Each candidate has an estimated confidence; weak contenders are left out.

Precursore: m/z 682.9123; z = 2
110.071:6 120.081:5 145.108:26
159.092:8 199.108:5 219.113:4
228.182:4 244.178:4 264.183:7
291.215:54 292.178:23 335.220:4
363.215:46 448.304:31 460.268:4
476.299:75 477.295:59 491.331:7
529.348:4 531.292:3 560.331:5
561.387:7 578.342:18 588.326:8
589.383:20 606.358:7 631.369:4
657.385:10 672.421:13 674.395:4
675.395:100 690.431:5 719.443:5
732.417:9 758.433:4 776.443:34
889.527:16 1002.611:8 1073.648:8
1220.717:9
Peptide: [iTRAQ4plex]-FALLTPTWK[iTRAQ4plex]
Est. probability: 99%
Monoisotopic mass: 1363.8107 Da
Error: -0.5 ppm
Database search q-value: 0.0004
Source protein: Acrosin-binding protein (Acrbp, Q3V140)
Taxon: Mus musculus
Observed mass: 1363.810 Da
Specificity: one end was not made by the enzyme
Peak labels: 291.215 (y1), 477.295 (y2), 578.342 (y3), 675.395 (y4), 776.443 (y5), 889.527 (y6), 1002.611 (y7), 1073.648 (y8), 292.178 (b1), 363.215 (b2), 476.299 (b3), 589.383 (b4), 690.431 (b5), 460.268 (y2-NH3), 560.331 (y3-H2O), 657.385 (y4-H2O), 758.433 (y5-H2O), 672.421 (b5-H2O), 264.183 (a1), 335.220 (a2), 448.304 (a3), 561.387 (a4), 674.395 (precursor-NH3^2+), 199.108 (int TP), 120.081 (immonium F), 159.092 (immonium W), 145.108 (whole tag)

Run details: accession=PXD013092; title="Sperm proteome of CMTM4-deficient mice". Sampled organism(s): Mus musculus. Conditions of this sample: material: sperm; itraq mix: Cmtm4 knockout and wild type. Proteolysis was carried out with trypsin. Run on Q Exactive.